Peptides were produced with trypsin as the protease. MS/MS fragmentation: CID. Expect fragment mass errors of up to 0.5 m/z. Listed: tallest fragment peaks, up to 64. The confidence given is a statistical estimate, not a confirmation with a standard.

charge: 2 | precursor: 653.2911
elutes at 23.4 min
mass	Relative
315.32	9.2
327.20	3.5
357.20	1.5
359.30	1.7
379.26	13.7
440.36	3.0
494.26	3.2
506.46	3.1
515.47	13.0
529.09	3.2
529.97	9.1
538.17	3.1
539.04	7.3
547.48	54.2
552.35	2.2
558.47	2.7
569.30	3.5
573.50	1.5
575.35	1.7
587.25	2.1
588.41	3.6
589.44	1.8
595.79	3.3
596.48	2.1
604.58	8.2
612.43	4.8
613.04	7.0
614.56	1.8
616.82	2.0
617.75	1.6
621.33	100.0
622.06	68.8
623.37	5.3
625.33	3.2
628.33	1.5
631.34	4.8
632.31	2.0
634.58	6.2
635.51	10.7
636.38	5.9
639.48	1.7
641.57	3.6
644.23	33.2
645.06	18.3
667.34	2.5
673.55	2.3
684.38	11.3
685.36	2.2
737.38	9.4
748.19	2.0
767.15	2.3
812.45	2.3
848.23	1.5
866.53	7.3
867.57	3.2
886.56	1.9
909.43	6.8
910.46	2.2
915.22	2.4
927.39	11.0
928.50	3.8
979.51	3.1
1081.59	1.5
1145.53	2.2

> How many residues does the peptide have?
Residues: 11.

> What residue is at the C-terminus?
Arginine, symbol R.

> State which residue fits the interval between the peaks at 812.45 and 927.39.
The match is aspartate (D): gap 114.94, residue mass 115.03.

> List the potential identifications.
* PDNLEDKDGM[+15.9949]R: 99%

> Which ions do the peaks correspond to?
327.20: b(3), 379.26: y(3), 440.36: b(4), 494.26: y(4), 547.48: y(9)^2, 552.35: b(5)-NH3, 569.30: b(5), 604.58: y(10)^2 or y(5)-H2O, 622.06: y(5), 644.23: parent-H2O^2, 667.34: b(6)-NH3, 684.38: b(6), 685.36: b(6) iso1, 737.38: y(6), 812.45: b(7), 866.53: y(7), 867.57: y(7) iso1, 909.43: b(8)-H2O, 927.39: b(8), 928.50: b(8) iso1, 979.51: y(8)

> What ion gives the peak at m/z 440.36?
m/z 440.36, ion b(4), the first 4 residues (PDNL), charge 1+.

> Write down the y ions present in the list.
y3, y4, y5, y6, y7, y8 and y9.

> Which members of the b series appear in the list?
b3, b4, b5, b6, b7 and b8.

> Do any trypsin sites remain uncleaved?
1, C-terminal to K7.